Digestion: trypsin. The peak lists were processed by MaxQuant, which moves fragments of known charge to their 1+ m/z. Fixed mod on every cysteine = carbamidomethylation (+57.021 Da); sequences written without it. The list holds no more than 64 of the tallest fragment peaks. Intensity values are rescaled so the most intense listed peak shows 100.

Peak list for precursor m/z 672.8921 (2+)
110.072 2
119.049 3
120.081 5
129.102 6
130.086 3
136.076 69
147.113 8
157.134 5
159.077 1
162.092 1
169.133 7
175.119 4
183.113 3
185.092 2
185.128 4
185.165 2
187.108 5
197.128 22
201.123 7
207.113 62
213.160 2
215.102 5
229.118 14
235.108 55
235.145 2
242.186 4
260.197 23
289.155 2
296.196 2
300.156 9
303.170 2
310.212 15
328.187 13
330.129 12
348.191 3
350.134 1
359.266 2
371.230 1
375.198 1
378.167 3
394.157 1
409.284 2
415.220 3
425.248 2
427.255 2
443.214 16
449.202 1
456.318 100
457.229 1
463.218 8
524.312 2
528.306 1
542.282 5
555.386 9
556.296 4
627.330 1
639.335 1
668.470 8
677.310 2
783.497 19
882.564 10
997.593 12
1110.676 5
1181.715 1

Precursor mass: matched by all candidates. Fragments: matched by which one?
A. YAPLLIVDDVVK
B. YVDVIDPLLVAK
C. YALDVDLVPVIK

C fits best. Matched b and y ions by option: 4 for A, 3 for B and 15 for C.

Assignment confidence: 99%
Fragment annotation:
  147.113 y_1
  260.197 y_2
  359.266 y_3
  456.318 y_4
  555.386 y_5
  668.470 y_6
  783.497 y_7
  882.564 y_8
  997.593 y_9
  1110.676 y_10
  1181.715 y_11
  235.108 b_2
  348.191 b_3
  463.218 b_4
  677.310 b_6
  129.102 y_1-H2O
  130.086 y_1-NH3
  242.186 y_2-H2O
  207.113 a_2
  157.134 internal AL-CO
  169.133 internal VP-CO
  185.128 internal AL
  185.165 internal LV-CO
  187.108 internal DV-CO
  197.128 internal VP
  201.123 internal LD-CO
  213.160 internal LV
  215.102 internal DV
  229.118 internal LD
  296.196 internal VPV
  300.156 internal ALD
  310.212 internal LVP
  328.187 internal LDV
  330.129 internal DVD
  409.284 internal LVPV
  427.255 internal VDLV
  443.214 internal LDVD
  136.076 imm. Y